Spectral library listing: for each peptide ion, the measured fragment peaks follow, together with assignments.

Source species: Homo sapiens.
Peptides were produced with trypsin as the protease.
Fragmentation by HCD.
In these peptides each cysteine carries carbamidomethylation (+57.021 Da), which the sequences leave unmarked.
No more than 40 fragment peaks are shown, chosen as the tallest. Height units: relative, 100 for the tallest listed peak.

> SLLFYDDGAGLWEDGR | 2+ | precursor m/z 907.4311
[120.08, 9] immonium F
[136.08, 7] immonium Y
[173.13, 46] a2
[201.12, 100] b2
[232.14, 41] y2
[233.17, 17] int. LF-CO
[261.16, 8] int. LF
[269.19, 7]
[283.15, 18]
[284.01, 33]
[313.03, 34]
[314.21, 89] b3
[315.04, 6]
[347.17, 16] y3
[426.17, 9] int. FYD
[454.98, 16]
[461.28, 18] b4
[464.96, 8]
[465.96, 8]
[471.99, 15]
[476.21, 21] y4
[478.98, 20]
[479.97, 15]
[496.99, 45]
[506.98, 8]
[507.98, 25]
[509.99, 35]
[521.00, 7]
[662.29, 40] y5
[677.95, 7]
[719.97, 7]
[775.38, 7] y6
[832.40, 67] y7
[903.44, 8] y8
[960.46, 54] y9
[1075.49, 37] y10
[1190.51, 86] y11
[1353.59, 81] y12
[1500.65, 42] y13
[1753.64, 7]
Conf.: 0.99

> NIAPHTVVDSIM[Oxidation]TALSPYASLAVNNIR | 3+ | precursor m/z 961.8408
[110.07, 14] immonium H
[120.08, 27]
[136.08, 36] immonium Y
[159.09, 50]
[173.13, 17] int. TV-CO
[175.12, 40] y1
[185.09, 14] int. SP
[197.13, 14]
[200.14, 38] a2
[201.12, 16] int. TV
[228.13, 26] b2
[231.08, 35] int. M[Oxidation]T-H2O
[233.13, 31] int. PY-CO
[235.12, 17] int. PH
[249.09, 17] int. M[Oxidation]T
[261.12, 28] int. PY
[288.20, 16] y2
[401.18, 14]
[516.29, 25] y4
[615.35, 21] y5
[686.39, 33] y6
[689.84, 14] b13-NH3 2+
[723.38, 34]
[725.38, 15]
[840.43, 15]
[886.51, 43] y8
[887.50, 14]
[895.42, 29]
[896.43, 41]
[957.55, 29] y9
[966.46, 27]
[967.46, 39]
[1016.51, 15] b10-H2O
[1034.53, 22] b10
[1120.63, 21]
[1129.61, 21] b11-H2O
[1147.61, 17] b11
[1217.66, 100] y11
[1304.69, 39] y12
[1417.78, 14] y13
Conf.: 0.99

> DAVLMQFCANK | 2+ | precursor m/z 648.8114
[102.06, 24]
[104.05, 20] immonium M
[110.07, 34]
[120.08, 28] immonium F
[129.10, 62] y1-H2O
[130.09, 17] y1-NH3
[136.08, 69]
[147.11, 41] y1
[159.08, 40] a2
[169.13, 14]
[173.13, 14]
[175.12, 29]
[185.17, 15]
[187.07, 96] b2
[187.15, 13]
[201.12, 12]
[217.14, 12]
[241.12, 13]
[258.15, 12] a3
[261.16, 15] y2
[278.15, 15]
[286.14, 100] b3
[332.19, 17] y3
[372.19, 21]
[399.22, 19] b4
[448.24, 13]
[492.23, 26] y4
[515.78, 16]
[608.27, 32]
[639.29, 33] y5
[699.92, 13]
[721.36, 23]
[734.36, 18]
[748.45, 14]
[750.33, 24]
[767.35, 35] y6
[898.39, 69] y7
[976.57, 19]
[1011.48, 56] y8
[1013.48, 13]
Conf.: 0.99